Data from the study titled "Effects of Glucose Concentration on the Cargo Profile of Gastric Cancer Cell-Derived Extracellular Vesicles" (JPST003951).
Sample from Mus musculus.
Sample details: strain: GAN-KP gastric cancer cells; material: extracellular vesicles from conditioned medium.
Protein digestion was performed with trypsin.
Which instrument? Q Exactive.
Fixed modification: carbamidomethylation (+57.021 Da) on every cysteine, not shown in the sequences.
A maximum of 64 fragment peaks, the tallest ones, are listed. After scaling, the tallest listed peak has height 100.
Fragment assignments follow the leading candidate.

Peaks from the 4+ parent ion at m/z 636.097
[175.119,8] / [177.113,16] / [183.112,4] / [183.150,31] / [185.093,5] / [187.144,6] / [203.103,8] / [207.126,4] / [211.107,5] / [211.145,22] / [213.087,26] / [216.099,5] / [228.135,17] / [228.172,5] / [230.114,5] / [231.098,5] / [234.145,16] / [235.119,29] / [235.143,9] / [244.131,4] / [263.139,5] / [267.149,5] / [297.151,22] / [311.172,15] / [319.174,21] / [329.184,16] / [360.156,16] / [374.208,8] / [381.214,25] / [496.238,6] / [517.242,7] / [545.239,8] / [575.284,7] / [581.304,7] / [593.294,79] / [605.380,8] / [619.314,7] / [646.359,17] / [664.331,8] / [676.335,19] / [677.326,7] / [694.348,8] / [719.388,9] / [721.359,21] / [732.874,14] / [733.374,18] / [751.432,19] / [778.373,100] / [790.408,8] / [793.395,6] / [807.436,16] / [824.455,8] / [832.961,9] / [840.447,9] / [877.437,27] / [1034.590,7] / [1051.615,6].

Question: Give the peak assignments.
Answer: 185.093 (int PD-CO) | 207.126 (int PH-CO) | 211.145 (b2-NH3) | 213.087 (int PD) | 228.135 (int LN) | 228.172 (b2) | 234.145 (y2) | 235.119 (int PH) | 235.143 (int YV-CO) | 263.139 (int YV) | 297.151 (y5(2+)) | 360.156 (int PDF) | 374.208 (int PLY) | 381.214 (y3) | 496.238 (y4) | 575.284 (y5-H2O) | 593.294 (y5) | 646.359 (b11(2+)) | 664.331 (y6) | 721.359 (y7) | 751.432 (b13(2+)) | 778.373 (y8) | 824.455 (b14-NH3(2+)) | 832.961 (b14(2+)) | 877.437 (y9) | 1034.590 (b9)

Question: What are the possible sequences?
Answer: KVPHTMLNLKEPLYVGGAPDFSK
Confidence: confident, 99%

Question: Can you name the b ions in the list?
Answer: b2, b9, b11, b13 and b14.

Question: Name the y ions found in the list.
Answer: y2, y3, y4, y5, y6, y7, y8 and y9.

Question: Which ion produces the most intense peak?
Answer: The identity of the m/z 778.373 peak is y8: the last 8 residues (GGAPDFSK), charge 1+.